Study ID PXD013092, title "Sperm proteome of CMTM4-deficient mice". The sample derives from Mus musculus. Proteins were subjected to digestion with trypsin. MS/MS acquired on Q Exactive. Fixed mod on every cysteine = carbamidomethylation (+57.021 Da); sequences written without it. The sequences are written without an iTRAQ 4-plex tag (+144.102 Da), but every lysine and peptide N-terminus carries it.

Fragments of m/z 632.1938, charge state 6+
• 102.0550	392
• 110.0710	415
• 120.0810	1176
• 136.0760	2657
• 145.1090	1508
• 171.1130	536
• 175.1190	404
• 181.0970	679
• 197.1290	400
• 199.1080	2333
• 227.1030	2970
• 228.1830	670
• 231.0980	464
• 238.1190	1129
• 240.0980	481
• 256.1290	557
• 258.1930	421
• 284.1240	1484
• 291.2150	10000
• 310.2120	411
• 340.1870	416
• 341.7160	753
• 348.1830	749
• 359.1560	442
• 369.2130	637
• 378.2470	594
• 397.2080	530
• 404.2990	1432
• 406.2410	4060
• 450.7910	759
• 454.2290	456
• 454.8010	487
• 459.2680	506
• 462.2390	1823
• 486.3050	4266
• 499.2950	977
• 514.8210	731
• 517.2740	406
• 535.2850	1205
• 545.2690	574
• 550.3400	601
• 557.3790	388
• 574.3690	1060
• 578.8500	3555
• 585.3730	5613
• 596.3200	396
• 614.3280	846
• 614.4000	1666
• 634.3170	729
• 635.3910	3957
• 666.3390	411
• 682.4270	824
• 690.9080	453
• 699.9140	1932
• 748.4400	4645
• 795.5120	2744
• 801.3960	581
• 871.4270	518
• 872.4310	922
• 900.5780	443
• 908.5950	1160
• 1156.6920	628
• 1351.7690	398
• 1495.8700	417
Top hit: LLDVPILLTEQYPEGLGPTVPELGAQGIRPVSK, probability 0.99
Modifications: only the fixed ones
Molecular formula: C168[13C]6H287N41[15N]2O50
Calculated monoisotopic mass: 3787.1379 Da
Bond coverage: 16 of 32
Species: Mus musculus
Measured neutral mass: 3787.119 Da
Stretches of unproven order: L2-D3, L8-V20, G27-R29, P30-V31
Peak identities:
• 102.0550	392 Imm-E
• 110.0710	415 ?
• 120.0810	1176 ?
• 136.0760	2657 Imm-Y
• 145.1090	1508 intact tag
• 171.1130	536 int GL
• 175.1190	404 ?
• 181.0970	679 int PT-H2O
• 197.1290	400 int VP
• 199.1080	2333 int PT
• 227.1030	2970 int PE
• 228.1830	670 ?
• 231.0980	464 int TE
• 238.1190	1129 int GPT-H2O
• 240.0980	481 ?
• 256.1290	557 int GPT
• 258.1930	421 b1
• 284.1240	1484 int PEG
• 291.2150	10000 y1
• 310.2120	411 int VPI
• 340.1870	416 int PEL
• 341.7160	753 ?
• 348.1830	749 ?
• 359.1560	442 int TEQ
• 369.2130	637 int LGPT
• 378.2470	594 y2
• 397.2080	530 int PEGL
• 404.2990	1432 ?
• 406.2410	4060 ?
• 450.7910	759 y7 2+
• 454.2290	456 int PEGLG
• 454.8010	487 ?
• 459.2680	506 ?
• 462.2390	1823 ?
• 486.3050	4266 b3
• 499.2950	977 y13 3+
• 514.8210	731 y8 2+
• 517.2740	406 ?
• 535.2850	1205 ?
• 545.2690	574 ?
• 550.3400	601 y9 2+
• 557.3790	388 a4
• 574.3690	1060 y4
• 578.8500	3555 y10 2+
• 585.3730	5613 b4
• 596.3200	396 ?
• 614.3280	846 ?
• 614.4000	1666 ?
• 634.3170	729 ?
• 635.3910	3957 y11 2+
• 666.3390	411 ?
• 682.4270	824 b5
• 690.9080	453 y12-H2O 2+
• 699.9140	1932 y12 2+
• 748.4400	4645 y13 2+
• 795.5120	2744 b6
• 801.3960	581 ?
• 871.4270	518 ?
• 872.4310	922 ?
• 900.5780	443 y7
• 908.5950	1160 b7
• 1156.6920	628 y10
• 1351.7690	398 ?
• 1495.8700	417 y13